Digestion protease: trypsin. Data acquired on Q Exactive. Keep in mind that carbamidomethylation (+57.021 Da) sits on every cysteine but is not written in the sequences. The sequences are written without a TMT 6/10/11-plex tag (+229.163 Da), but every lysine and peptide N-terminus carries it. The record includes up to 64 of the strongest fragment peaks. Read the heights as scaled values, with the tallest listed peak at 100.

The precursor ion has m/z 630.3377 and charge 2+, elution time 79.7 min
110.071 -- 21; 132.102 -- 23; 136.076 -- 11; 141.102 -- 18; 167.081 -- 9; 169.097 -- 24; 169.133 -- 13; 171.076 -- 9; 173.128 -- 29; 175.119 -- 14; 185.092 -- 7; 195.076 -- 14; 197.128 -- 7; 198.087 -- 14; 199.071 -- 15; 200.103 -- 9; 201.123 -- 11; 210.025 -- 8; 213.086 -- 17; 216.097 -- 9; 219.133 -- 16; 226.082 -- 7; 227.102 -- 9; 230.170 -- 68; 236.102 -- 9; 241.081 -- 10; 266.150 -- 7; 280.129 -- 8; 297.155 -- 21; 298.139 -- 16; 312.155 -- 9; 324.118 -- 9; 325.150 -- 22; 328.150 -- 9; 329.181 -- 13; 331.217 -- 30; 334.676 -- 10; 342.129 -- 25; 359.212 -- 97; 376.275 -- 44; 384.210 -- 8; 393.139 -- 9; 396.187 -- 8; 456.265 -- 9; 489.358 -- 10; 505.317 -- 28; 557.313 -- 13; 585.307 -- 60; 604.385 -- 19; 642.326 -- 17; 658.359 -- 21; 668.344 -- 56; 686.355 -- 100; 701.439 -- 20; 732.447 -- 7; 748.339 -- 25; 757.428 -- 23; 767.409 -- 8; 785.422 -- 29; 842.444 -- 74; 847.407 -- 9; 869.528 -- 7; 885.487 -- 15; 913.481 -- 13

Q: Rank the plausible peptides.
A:
* EPETVGAQSI | secure

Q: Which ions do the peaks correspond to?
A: 132.102 [y1] | 198.087 [internal QS-H2O] | 200.103 [internal AQ] | 201.123 [y2-H2O] | 216.097 [internal QS] | 219.133 [y2] | 227.102 [internal PE] | 230.170 [cleaved tag] | 328.150 [internal PET] | 329.181 [y3-H2O] | 331.217 [a1] | 359.212 [b1] | 456.265 [b2] | 557.313 [a3] | 585.307 [b3] | 658.359 [a4] | 668.344 [b4-H2O] | 686.355 [b4] | 757.428 [a5] | 767.409 [b5-H2O] | 785.422 [b5] | 842.444 [b6] | 885.487 [a7] | 913.481 [b7]